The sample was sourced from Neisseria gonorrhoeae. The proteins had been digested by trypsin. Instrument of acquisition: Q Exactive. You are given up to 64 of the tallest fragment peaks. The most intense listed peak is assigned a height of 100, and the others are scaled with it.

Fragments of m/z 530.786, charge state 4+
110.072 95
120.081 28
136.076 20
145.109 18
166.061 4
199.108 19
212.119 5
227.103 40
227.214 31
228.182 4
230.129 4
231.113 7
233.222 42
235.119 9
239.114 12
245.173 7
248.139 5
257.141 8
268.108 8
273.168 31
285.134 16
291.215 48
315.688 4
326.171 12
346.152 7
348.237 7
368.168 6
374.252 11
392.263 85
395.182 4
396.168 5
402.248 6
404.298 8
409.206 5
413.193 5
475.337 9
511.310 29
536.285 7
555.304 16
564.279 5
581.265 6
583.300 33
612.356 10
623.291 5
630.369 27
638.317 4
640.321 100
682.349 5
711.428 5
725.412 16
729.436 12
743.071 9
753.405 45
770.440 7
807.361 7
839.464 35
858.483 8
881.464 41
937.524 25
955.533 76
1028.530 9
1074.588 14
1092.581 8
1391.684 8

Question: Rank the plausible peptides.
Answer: [iTRAQ4plex]-QFYGIQFHPEVTHTK[iTRAQ4plex] [99%]

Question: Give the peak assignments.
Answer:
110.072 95 imm(H)
120.081 28 imm(F)
136.076 20 imm(Y)
145.109 18 cleaved tag
166.061 4 unassigned
199.108 19 int PE-CO
212.119 5 unassigned
227.103 40 int PE
227.214 31 unassigned
228.182 4 unassigned
230.129 4 unassigned
231.113 7 unassigned
233.222 42 unassigned
235.119 9 int HP
239.114 12 int TH
245.173 7 a(1)
248.139 5 unassigned
257.141 8 int FH-CO
268.108 8 unassigned
273.168 31 b(1)
285.134 16 int FH
291.215 48 y(1)
315.688 4 y(4)^2+
326.171 12 int PEV
346.152 7 unassigned
348.237 7 unassigned
368.168 6 unassigned
374.252 11 y(2)-H2O
392.263 85 y(2)
395.182 4 unassigned
396.168 5 unassigned
402.248 6 unassigned
404.298 8 unassigned
409.206 5 unassigned
413.193 5 int QFH
475.337 9 unassigned
511.310 29 y(3)-H2O
536.285 7 unassigned
555.304 16 a(3)
564.279 5 int PEVTH
581.265 6 unassigned
583.300 33 b(3)
612.356 10 y(4)-H2O
623.291 5 b(4)-NH3
630.369 27 y(4)
638.317 4 unassigned
640.321 100 b(4)
682.349 5 unassigned
711.428 5 y(5)-H2O
725.412 16 a(5)
729.436 12 y(5)
743.071 9 unassigned
753.405 45 b(5)
770.440 7 unassigned
807.361 7 unassigned
839.464 35 unassigned
858.483 8 y(6)
881.464 41 b(6)
937.524 25 y(7)-H2O
955.533 76 y(7)
1028.530 9 b(7)
1074.588 14 y(8)-H2O
1092.581 8 unassigned
1391.684 8 b(10)

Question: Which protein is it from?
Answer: GMP synthase [glutamine-hydrolyzing] (guaA, Q5F4X9), residues 164 to 178.

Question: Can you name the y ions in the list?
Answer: y1, y2, y4, y5, y6 and y7.